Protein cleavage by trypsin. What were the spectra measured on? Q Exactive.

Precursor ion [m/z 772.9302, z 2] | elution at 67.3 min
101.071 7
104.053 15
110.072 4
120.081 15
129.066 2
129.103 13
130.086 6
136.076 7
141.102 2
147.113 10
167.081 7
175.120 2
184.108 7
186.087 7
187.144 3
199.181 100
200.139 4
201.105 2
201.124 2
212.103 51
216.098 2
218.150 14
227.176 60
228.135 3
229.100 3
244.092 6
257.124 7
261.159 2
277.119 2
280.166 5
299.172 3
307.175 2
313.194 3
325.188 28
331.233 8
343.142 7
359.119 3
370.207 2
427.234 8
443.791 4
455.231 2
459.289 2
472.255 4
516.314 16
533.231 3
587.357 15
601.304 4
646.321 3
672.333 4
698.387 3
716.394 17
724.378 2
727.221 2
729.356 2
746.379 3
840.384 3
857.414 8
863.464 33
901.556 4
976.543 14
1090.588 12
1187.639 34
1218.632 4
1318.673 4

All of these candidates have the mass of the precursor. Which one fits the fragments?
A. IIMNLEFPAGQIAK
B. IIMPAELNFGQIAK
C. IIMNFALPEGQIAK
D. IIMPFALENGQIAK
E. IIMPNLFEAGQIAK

Option E: IIMPNLFEAGQIAK.

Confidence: secure
Matched peaks:
ion	m/z
y1+	147.113
y2+	218.150
y3+	331.233
y4+	459.289
y5+	516.314
y6+	587.357
y7+	716.394
y8+	863.464
y9+	976.543
y10+	1090.588
y11+	1187.639
y12+	1318.673
b2+	227.176
y1-H2O+	129.103
y1-NH3+	130.086
y2-H2O+	200.139
y2-NH3+	201.124
y7-H2O+	698.387
a2+	199.181
internal AG	129.066
internal PN-CO	184.108
internal GQ	186.087
internal MP-CO	201.105
internal PN	212.103
internal NL	228.135
internal MP	229.100
internal AGQ	257.124
internal LF	261.159
internal FE	277.119
internal GQI	299.172
internal PNL	325.188
internal MPN	343.142
internal AGQI	370.207
internal PNLF	472.255
internal PNLFEA	672.333
immonium Q	101.071
immonium M	104.053
immonium F	120.081